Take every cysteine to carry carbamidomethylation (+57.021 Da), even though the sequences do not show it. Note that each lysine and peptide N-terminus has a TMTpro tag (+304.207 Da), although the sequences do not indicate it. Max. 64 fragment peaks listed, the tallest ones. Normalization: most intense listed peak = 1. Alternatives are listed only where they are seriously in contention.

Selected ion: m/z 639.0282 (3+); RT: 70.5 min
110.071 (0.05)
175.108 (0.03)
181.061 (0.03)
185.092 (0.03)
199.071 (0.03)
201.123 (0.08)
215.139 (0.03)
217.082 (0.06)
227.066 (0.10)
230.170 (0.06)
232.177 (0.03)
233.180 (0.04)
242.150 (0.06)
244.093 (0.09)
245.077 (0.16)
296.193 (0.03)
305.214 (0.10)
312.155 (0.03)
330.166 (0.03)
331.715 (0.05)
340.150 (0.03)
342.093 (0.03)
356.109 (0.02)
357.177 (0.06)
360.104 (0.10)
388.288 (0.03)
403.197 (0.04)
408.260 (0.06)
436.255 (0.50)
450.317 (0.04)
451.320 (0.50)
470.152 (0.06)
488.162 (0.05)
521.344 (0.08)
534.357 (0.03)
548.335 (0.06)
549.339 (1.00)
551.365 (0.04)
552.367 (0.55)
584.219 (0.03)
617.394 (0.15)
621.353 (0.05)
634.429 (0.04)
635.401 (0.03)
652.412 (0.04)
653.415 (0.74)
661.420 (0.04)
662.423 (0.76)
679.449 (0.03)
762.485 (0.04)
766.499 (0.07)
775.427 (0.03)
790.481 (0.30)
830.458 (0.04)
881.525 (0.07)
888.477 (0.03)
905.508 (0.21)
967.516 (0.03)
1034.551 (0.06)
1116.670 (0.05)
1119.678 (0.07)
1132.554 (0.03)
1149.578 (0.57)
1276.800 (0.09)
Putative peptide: MILQDEDITTK (high, 99%)
PTMs: only the fixed ones
Formula: C71[13C]14H145N15[15N]4O27S
Monoisotopic mass: 1914.0629 Da
Error: -0.1 ppm
Share of listed intensity explained: 82%
Cleavages seen: 10 of 10
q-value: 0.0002
Order not shown by the fragments: none
What each peak is: 215.139 int. IT | 217.082 int. DE-CO | 227.066 int. DE-H2O | 242.150 int. LQ | 244.093 int. QD | 245.077 int. DE | 305.214 cleaved tag | 312.155 int. DIT-H2O | 330.166 int. DIT | 342.093 int. DED-H2O | 357.177 int. LQD | 360.104 int. DED | 408.260 a1 | 436.255 b1 | 451.320 y1 | 488.162 int. QDED | 521.344 a2 | 534.357 y2-H2O | 549.339 b2 | 552.367 y2 | 634.429 a3 | 635.401 y3-H2O | 653.415 y3 | 662.423 b3 | 762.485 a4 | 766.499 y4 | 790.481 b4 | 881.525 y5 | 888.477 b5-NH3 | 905.508 b5 | 1034.551 b6 | 1132.554 b7-NH3 | 1149.578 b7

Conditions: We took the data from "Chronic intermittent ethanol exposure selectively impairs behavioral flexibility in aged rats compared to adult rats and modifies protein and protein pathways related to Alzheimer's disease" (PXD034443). Taxonomy: Rattus norvegicus. Sample details: material: hippocampus; time: aged (70 weeks old at start); tmt mix: ethanol gavage and water gavage rats; fraction: 24. The protease here was trypsin. For these measurements the instrument was Q Exactive HF.